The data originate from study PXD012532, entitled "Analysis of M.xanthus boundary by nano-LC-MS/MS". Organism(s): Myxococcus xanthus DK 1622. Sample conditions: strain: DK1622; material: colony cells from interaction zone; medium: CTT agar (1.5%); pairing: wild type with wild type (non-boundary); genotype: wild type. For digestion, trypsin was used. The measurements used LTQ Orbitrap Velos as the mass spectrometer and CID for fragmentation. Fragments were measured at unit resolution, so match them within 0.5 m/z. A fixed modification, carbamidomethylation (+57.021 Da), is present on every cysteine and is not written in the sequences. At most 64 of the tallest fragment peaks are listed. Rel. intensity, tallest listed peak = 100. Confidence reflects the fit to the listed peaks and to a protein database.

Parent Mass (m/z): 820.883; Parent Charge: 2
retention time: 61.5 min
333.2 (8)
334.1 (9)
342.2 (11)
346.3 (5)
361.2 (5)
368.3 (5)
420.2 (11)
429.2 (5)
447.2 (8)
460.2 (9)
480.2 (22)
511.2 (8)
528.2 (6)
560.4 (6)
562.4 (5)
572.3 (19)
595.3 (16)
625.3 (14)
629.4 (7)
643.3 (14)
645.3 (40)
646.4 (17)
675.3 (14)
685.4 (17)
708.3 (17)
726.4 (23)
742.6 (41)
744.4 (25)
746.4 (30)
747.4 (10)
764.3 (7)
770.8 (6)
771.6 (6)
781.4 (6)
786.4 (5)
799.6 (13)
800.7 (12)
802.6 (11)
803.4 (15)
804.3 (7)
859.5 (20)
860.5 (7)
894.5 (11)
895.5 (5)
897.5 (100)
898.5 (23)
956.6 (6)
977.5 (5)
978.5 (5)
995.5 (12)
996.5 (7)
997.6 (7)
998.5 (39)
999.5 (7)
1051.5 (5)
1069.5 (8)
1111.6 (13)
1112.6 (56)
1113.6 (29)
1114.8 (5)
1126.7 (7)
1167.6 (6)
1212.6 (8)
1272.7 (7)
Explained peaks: y5 = 572.3 | y6 +L = 685.4 | y8 +PD = 897.5 | y9 +T = 998.5 | y10 +L = 1111.6 | y11 +T = 1212.6 | b4 = 429.2 | b6 +TL = 643.3 | b7 +T = 744.4 | b10 +PDL = 1069.5 | y3-H2O = 342.2 | b6-H2O = 625.3 | b7-H2O = 726.4 | b10-H2O = 1051.5 | y8 13C = 898.5 | y9 13C = 999.5
Putative IDs: {"SPDETLTPDLPDANR": "90%"}
Backbone bonds with an ion: 6 of 14 | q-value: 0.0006 | Source protein: Outer membrane protein P1 (MXAN_7040, Q1CWS0) | Position in protein: 329-343 | Organism: Myxococcus xanthus | Observed mass: 1639.751 Da | Peptide ends: one end was not made by the enzyme